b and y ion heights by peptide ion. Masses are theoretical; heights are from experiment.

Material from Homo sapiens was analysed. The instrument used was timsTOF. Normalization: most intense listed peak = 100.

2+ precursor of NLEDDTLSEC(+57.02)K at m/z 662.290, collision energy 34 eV
```
228.134; 32 "b2"
307.143; 60 "y2"
357.177; 36 "b3"
436.186; 34 "y3"
523.218; 29 "y4"
636.302; 49 "y5"
688.278; 35 "b6"
737.350; 100 "y6"
852.377; 48 "y7"
888.395; 35 "b8"
967.404; 58 "y8"
1017.437; 12 "b9"
1096.446; 46 "y9"
1177.468; 7 "b10"
```

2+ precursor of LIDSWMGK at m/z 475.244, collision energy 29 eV
```
335.175; 48 "y3"
521.254; 77 "y4"
608.286; 100 "y5"
723.313; 100 "y6"
836.397; 55 "y7"
```

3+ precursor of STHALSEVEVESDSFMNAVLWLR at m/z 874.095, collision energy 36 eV
```
474.282; 100 "y3"
477.730; 98 "b9 2+"
510.267; 67 "b5"
587.366; 44 "y4"
591.786; 47 "b11 2+"
618.832; 46 "y10 2+"
635.302; 48 "b12 2+"
676.345; 62 "y11 2+"
686.435; 48 "y5"
692.815; 62 "b13 2+"
757.472; 63 "y6"
825.410; 25 "b8"
833.917; 46 "y14 2+"
871.515; 86 "y7"
954.453; 61 "b9"
967.925; 55 "b18 2+"
1017.460; 51 "b19 2+"
1053.521; 7 "b10"
1182.564; 76 "b11"
1384.623; 43 "b13"
```

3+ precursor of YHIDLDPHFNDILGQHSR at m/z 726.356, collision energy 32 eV
```
301.130; 63 "b2"
349.191; 41 "y6 2+"
399.210; 37 "y3"
414.214; 36 "b3"
496.235; 22 "b8 2+"
527.268; 35 "y4"
569.769; 17 "b9 2+"
584.290; 22 "y5"
593.802; 46 "y10 2+"
642.325; 36 "b5"
662.331; 88 "y11 2+"
684.304; 31 "b11 2+"
697.374; 33 "y6"
710.858; 93 "y12 2+"
740.846; 29 "b12 2+"
757.352; 100 "b6"
768.371; 56 "y13 2+"
797.388; 65 "b13 2+"
810.458; 15 "y7"
824.913; 37 "y14 2+"
854.404; 20 "b7"
882.427; 13 "y15 2+"
925.485; 41 "y8"
938.969; 74 "y16 2+"
991.463; 33 "b8"
1039.528; 10 "y9"
1186.596; 31 "y10"
```

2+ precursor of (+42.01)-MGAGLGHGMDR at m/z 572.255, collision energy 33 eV
```
231.080; 47 "b2"
302.117; 36 "b3"
359.138; 35 "b4"
421.186; 29 "y3"
472.222; 48 "b5"
478.208; 29 "y4"
529.244; 51 "b6"
615.267; 44 "y5"
666.303; 55 "b7"
672.288; 100 "y6"
723.324; 25 "b8"
785.372; 27 "y7"
842.394; 56 "y8"
913.431; 43 "y9"
970.452; 24 "y10"
```

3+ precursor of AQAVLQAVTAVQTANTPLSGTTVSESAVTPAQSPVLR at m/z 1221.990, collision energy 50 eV
```
271.140; 59 "b3"
370.208; 44 "b4"
434.256; 72 "y8 2+"
483.293; 50 "b5"
484.324; 46 "y4"
571.356; 21 "y5"
611.351; 32 "b6"
682.388; 54 "b7"
781.457; 24 "b8"
867.505; 56 "y8"
882.504; 31 "b9"
953.541; 17 "b10"
968.552; 29 "y9"
1049.063; 100 "y21 2+"
1052.610; 7 "b11"
1067.621; 31 "y10"
1138.658; 28 "y11"
1180.668; 34 "b12"
1441.765; 26 "y14"
1491.791; 8 "y30 2+"
```